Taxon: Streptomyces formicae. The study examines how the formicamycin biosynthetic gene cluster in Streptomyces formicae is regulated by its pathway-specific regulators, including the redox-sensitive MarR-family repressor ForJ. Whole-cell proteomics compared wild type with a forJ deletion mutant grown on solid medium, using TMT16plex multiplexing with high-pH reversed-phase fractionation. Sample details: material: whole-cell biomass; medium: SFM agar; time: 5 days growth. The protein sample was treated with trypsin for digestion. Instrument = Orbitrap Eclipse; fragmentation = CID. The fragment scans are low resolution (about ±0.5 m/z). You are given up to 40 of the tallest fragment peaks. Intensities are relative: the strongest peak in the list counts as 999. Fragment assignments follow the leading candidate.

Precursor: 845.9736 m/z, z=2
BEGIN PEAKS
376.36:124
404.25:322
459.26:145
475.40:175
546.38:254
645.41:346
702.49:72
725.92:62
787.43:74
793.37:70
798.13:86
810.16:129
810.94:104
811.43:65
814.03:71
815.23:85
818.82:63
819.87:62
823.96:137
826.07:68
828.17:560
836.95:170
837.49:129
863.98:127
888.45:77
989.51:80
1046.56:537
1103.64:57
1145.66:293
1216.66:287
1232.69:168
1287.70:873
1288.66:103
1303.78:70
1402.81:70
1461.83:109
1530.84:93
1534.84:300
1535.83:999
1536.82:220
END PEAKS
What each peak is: 376.36: a1; 404.25: b1; 459.26: y4; 475.40: b2; 546.38: b3; 645.41: b4; 702.49: b5; 787.43: y7; 836.95: precursor-H2O^2; 888.45: y8; 989.51: y9; 1046.56: y10; 1103.64: b9; 1145.66: y11; 1216.66: y12; 1232.69: b10; 1287.70: y13; 1288.66: y13 iso1; 1303.78: b11; 1402.81: b12
Suggested sequence: [+304.2071]-VAAVGTTQAEAVNR
Confidence: 99%
Modifications: a TMTpro tag on the N-terminus
Precursor mass error: -0.5 ppm
Backbone bonds with an ion: 11 of 13
Residues whose order the peaks leave open: Q8-A9, N13-R14